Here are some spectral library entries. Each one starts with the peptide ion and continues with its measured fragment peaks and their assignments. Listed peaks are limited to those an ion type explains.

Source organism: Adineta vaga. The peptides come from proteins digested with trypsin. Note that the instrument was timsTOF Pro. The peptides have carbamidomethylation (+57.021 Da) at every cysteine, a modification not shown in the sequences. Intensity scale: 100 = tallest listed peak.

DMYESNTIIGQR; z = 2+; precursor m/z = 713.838
219.080 [9] a2 / 303.180 [7] y2 / 360.199 [47] y3 / 380.146 [6] int YES / 410.139 [11] b3 / 456.255 [5] y4-NH3 /
473.286 [50] y4 / 511.186 [7] a4 / 539.179 [6] b4 / 586.369 [22] y5 / 590.802 [10] y10++ / 647.815 [5] y11-NH3++ /
687.419 [41] y6 / 783.446 [6] y7-H2O / 784.435 [8] y7-NH3 / 801.458 [36] y7 / 823.302 [18] b7-H2O / 841.301 [6] b7 /
870.481 [8] y8-H2O / 871.454 [5] y8-NH3 / 888.487 [100] y8 / 999.514 [13] y9-H2O / 1017.532 [57] y9 / 1163.579 [6] y10-NH3 /
1180.595 [38] y10
Certainty: confident, 99%